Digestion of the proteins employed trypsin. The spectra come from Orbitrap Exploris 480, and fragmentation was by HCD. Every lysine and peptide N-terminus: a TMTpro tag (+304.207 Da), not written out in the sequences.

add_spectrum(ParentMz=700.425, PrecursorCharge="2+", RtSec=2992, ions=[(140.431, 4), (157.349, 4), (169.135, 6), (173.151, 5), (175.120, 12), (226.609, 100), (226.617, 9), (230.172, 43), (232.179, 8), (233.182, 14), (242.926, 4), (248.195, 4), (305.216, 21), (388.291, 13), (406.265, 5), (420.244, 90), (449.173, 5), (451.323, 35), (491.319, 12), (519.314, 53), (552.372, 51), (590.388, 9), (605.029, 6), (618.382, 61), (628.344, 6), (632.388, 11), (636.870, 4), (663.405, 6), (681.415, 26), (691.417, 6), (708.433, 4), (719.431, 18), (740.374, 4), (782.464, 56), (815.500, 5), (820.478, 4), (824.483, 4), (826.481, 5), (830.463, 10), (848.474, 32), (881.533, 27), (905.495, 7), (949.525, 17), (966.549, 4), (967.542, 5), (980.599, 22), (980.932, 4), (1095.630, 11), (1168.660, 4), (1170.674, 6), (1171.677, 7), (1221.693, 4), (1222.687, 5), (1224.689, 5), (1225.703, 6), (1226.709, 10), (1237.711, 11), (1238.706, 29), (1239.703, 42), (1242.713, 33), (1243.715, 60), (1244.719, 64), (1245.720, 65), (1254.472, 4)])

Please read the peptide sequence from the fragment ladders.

The 2+ precursor at m/z 700.425 corresponds to a neutral mass of 1398.835 Da.

Stepping through the y ions from the C-terminus, beginning from water plus a proton (19.018):
y1 451.323: +432.305 = K(+304.21)
y2 552.372: +101.049 = T
y3 681.415: +129.043 = E
y4 782.464: +101.049 = T
y5 881.533: +99.069 = V
y6 980.599: +99.066 = V
From the final y ion to the full peptide (MH+): 419.24 = D with the terminal +304.21

b fragments, read from the N-terminus, starting with one proton (1.007):
b1 420.244: +419.237 = D with the terminal +304.21
b2 519.314: +99.070 = V
b3 618.382: +99.068 = V
b4 719.431: +101.049 = T
b5 848.474: +129.043 = E
b6 949.525: +101.051 = T
Remainder from the last b ion to MH+ minus water: 432.31 = K(+304.21)

Match = DVVTETK, mass (calc.) = 1398.822 Da.

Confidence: 0.99
Annotation: 420.244 = b1, 618.382 = b3, 782.464 = y4, 519.314 = b2, 552.372 = y2, 451.323 = y1, 848.474 = b5, 881.533 = y5, 681.415 = y3, 980.599 = y6, 305.216 = cleaved tag, 719.431 = b4, 949.525 = b6, 491.319 = a2, 830.463 = b5-H2O, 590.388 = a3, 691.417 = precursor-H2O(2+), 663.405 = y3-H2O, 820.478 = a5